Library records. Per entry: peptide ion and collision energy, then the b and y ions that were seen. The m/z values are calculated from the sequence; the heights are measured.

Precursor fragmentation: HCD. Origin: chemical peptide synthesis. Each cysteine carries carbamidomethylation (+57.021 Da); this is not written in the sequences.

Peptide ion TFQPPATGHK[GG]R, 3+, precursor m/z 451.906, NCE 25
(249.123 10) [b(2)]
(356.696 1) [y(5)^2]
(377.182 4) [b(3)]
(392.215 2) [y(6)^2]
(417.257 1) [y(2)]
(440.741 20) [y(7)^2]
(489.267 100) [y(8)^2]
(553.297 3) [y(9)^2]
(554.316 1) [y(3)]
(611.337 3) [y(4)]
(712.385 3) [y(5)]
(783.422 2) [y(6)]
(880.475 8) [y(7)]

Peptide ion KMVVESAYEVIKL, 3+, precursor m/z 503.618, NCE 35
(132.102 28) [y(1)]
(236.678 2) [y(4)^2]
(260.197 100) [y(2)]
(337.681 1) [b(6)^2]
(359.211 17) [b(3)]
(373.199 2) [b(7)^2]
(373.281 34) [y(3)]
(382.731 10) [y(6)^2]
(458.280 30) [b(4)]
(472.349 41) [y(4)]
(587.322 21) [b(5)]
(601.392 48) [y(5)]
(674.354 24) [b(6)]
(745.391 60) [b(7)]
(764.455 29) [y(6)]
(835.492 5) [y(7)]
(908.455 15) [b(8)]
(922.524 4) [y(8)]
(1037.497 12) [b(9)]
(1136.566 5) [b(10)]

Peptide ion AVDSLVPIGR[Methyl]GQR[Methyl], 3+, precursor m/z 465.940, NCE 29
(171.113 10) [b(2)]
(189.135 2) [y(1)]
(286.140 2) [b(3)]
(406.248 13) [y(7)^2]
(455.783 16) [y(8)^2]
(512.325 10) [y(9)^2]
(555.841 32) [y(10)^2]
(585.324 1) [b(6)]
(604.343 8) [b(12)^2]
(613.354 100) [y(11)^2]
(662.888 2) [y(12)^2]
(811.490 2) [y(7)]

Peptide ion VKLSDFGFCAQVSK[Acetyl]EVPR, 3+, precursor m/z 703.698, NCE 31
(175.119 6) [y(1)]
(228.171 6) [b(2)]
(272.172 29) [y(2)]
(335.698 2) [y(5)^2]
(341.255 1) [b(3)]
(371.240 11) [y(3)]
(379.214 8) [y(6)^2]
(428.748 2) [y(7)^2]
(500.283 21) [y(4)]
(543.314 2) [b(5)]
(563.273 1) [b(10)^2]
(627.303 1) [b(11)^2]
(670.388 24) [y(5)]
(690.382 6) [b(6)]
(747.404 9) [b(7)]
(757.420 100) [y(6)]
(856.489 56) [y(7)]
(894.472 17) [b(8)]
(984.547 22) [y(8)]
(1054.503 10) [b(9)]
(1055.584 17) [y(9)]
(1125.540 9) [b(10)]
(1215.615 5) [y(10)]
(1253.598 13) [b(11)]
(1352.667 2) [b(12)]

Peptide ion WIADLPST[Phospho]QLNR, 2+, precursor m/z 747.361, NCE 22
(175.119 5) [y(1)]
(289.162 6) [y(2)]
(300.171 36) [b(2)]
(371.208 10) [b(3)]
(402.246 5) [y(3)]
(448.205 5) [y(7)^2]
(486.235 28) [b(4)]
(504.747 4) [y(8)^2]
(530.305 4) [y(4)]
(597.779 16) [y(10)^2]
(599.319 39) [b(5)]
(895.403 100) [y(7)]
(1008.487 18) [y(8)]
(1123.514 21) [y(9)]
(1194.551 67) [y(10)]
(1205.560 3) [b(10)]

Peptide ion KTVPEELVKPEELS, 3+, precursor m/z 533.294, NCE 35
(106.050 100) [y(1)]
(219.134 18) [y(2)]
(230.150 6) [b(2)]
(278.160 1) [b(5)^2]
(329.218 41) [b(3)]
(342.682 1) [b(6)^2]
(399.224 2) [b(7)^2]
(426.271 4) [b(4)]
(555.314 16) [b(5)]
(561.332 3) [b(10)^2]
(574.272 9) [y(5)]
(625.853 9) [b(11)^2]
(684.356 29) [b(6)]
(690.374 21) [b(12)^2]
(702.367 10) [y(6)]
(735.390 4) [y(13)^2]
(746.917 3) [b(13)^2]
(797.440 18) [b(7)]
(801.435 6) [y(7)]
(896.509 33) [b(8)]
(914.519 5) [y(8)]
(1024.604 7) [b(9)]

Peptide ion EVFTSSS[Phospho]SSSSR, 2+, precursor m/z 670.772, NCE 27
(175.119 8) [y(1)]
(229.118 88) [b(2)]
(262.151 9) [y(2)]
(349.183 11) [y(3)]
(376.187 21) [b(3)]
(432.658 7) [y(8)^2]
(436.215 15) [y(4)]
(477.234 7) [b(4)]
(483.182 21) [y(9)^2]
(523.247 27) [y(5)]
(556.716 53) [y(10)^2]
(690.245 21) [y(6)]
(777.277 34) [y(7)]
(864.310 100) [y(8)]
(965.357 82) [y(9)]
(1112.426 59) [y(10)]

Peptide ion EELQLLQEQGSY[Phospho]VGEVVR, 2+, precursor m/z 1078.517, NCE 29
(175.119 32) [y(1)]
(259.092 34) [b(2)]
(274.187 13) [y(2)]
(372.177 22) [b(3)]
(373.256 26) [y(3)]
(500.235 44) [b(4)]
(559.320 64) [y(5)]
(613.319 64) [b(5)]
(658.388 25) [y(6)]
(726.403 20) [b(6)]
(854.462 9) [b(7)]
(901.418 23) [y(7)]
(988.450 21) [y(8)]
(1045.471 100) [y(9)]
(1302.573 42) [y(11)]
(1430.631 11) [y(12)]
(1543.715 60) [y(13)]
(1656.799 27) [y(14)]

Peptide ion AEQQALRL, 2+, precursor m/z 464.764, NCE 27
(132.102 4) [y(1)]
(201.087 47) [b(2)]
(288.203 41) [y(2)]
(329.146 16) [b(3)]
(364.724 14) [y(6)^2]
(399.217 4) [b(7)^2]
(401.287 30) [y(3)]
(429.246 4) [y(7)^2]
(472.324 67) [y(4)]
(528.241 5) [b(5)]
(600.383 81) [y(5)]
(728.441 100) [y(6)]

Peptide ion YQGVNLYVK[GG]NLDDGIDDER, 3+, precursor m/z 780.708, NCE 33
(175.119 23) [y(1)]
(292.129 65) [b(2)]
(304.162 100) [y(2)]
(349.151 40) [b(3)]
(419.188 27) [y(3)]
(448.219 9) [b(4)]
(534.215 26) [y(4)]
(562.262 4) [b(5)]
(647.299 7) [y(5)]
(675.346 27) [b(6)]
(702.323 16) [y(11)^2]
(704.321 86) [y(6)]
(751.858 9) [y(12)^2]
(819.348 58) [y(7)]
(833.389 8) [y(13)^2]
(838.409 5) [b(7)]
(889.931 5) [y(14)^2]
(934.375 85) [y(8)]
(937.478 3) [b(8)]
(946.953 2) [y(15)^2]
(1047.459 35) [y(9)]
(1161.502 58) [y(10)]
(1179.616 2) [b(9)]
(1403.640 29) [y(11)]
(1502.708 16) [y(12)]
(1665.771 11) [y(13)]

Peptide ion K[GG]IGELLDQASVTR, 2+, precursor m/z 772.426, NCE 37
(175.119 12) [y(1)]
(276.167 5) [y(2)]
(356.229 5) [b(2)]
(375.235 2) [y(3)]
(413.251 3) [b(3)]
(462.267 5) [y(4)]
(533.304 6) [y(5)]
(542.293 3) [b(4)]
(655.377 2) [b(5)]
(661.363 36) [y(6)]
(776.390 17) [y(7)]
(889.474 22) [y(8)]
(1002.558 22) [y(9)]
(1131.600 9) [y(10)]
(1188.622 100) [y(11)]
(1301.706 15) [y(12)]

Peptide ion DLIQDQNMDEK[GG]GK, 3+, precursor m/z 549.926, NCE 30
(147.113 7) [y(1)]
(204.134 34) [y(2)]
(229.118 84) [b(2)]
(342.202 17) [b(3)]
(345.674 2) [y(5)^2]
(411.195 4) [y(6)^2]
(446.272 30) [y(3)]
(468.216 4) [y(7)^2]
(470.261 4) [b(4)]
(532.245 4) [y(8)^2]
(575.315 36) [y(4)]
(585.288 5) [b(5)]
(589.759 10) [y(9)^2]
(653.788 22) [y(10)^2]
(690.342 100) [y(5)]
(710.330 31) [y(11)^2]
(713.346 4) [b(6)]
(821.382 37) [y(6)]
(827.389 9) [b(7)]
(935.425 33) [y(7)]
(1063.484 10) [y(8)]
(1178.511 41) [y(9)]